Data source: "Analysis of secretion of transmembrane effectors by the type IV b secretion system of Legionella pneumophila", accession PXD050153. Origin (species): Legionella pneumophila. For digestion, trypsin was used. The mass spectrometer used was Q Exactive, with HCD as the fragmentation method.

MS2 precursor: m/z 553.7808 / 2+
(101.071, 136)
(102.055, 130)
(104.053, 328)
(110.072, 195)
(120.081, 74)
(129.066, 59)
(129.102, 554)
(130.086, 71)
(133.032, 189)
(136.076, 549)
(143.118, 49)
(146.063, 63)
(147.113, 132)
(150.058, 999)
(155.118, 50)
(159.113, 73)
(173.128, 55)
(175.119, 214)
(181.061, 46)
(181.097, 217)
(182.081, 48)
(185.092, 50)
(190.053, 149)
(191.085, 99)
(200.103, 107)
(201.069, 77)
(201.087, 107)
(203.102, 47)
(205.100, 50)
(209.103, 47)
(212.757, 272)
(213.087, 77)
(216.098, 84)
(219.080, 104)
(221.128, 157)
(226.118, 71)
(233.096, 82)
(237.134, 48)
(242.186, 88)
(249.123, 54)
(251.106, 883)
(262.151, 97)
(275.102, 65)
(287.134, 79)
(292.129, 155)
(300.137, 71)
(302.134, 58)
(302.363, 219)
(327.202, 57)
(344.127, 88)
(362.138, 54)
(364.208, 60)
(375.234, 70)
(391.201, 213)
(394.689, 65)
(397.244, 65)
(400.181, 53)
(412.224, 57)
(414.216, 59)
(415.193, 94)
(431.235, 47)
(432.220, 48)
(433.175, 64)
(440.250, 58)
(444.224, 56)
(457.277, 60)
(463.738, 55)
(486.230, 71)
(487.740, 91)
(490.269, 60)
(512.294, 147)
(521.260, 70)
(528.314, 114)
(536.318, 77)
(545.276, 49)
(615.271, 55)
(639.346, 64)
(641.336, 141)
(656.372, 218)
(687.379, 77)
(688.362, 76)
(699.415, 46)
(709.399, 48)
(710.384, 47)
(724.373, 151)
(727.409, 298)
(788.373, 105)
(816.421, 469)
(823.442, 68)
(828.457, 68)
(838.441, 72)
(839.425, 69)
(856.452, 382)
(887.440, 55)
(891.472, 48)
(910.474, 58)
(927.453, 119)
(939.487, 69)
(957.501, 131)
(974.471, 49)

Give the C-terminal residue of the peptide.
Methionine (M)

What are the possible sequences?
KLSQAQAETM, probability 0.99

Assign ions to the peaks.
[(150.06, "y1"), (251.11, "y2"), (242.19, "b2"), (457.28, "b4"), (528.31, "b5"), (656.37, "b6"), (727.41, "b7"), (364.21, "b7++"), (856.45, "b8"), (957.50, "b9"), (233.10, "y2-H2O"), (362.14, "y3-H2O"), (433.18, "y4-H2O"), (440.25, "b4-NH3"), (639.35, "b6-NH3"), (709.40, "b7-H2O"), (710.38, "b7-NH3"), (838.44, "b8-H2O"), (839.43, "b8-NH3"), (939.49, "b9-H2O"), (699.42, "a7"), (828.46, "a8"), (287.13, "int. SQA"), (302.13, "int. AET"), (400.18, "int. AQAE"), (415.19, "int. SQAQ"), (101.07, "immonium Q"), (102.06, "immonium E"), (104.05, "immonium M")]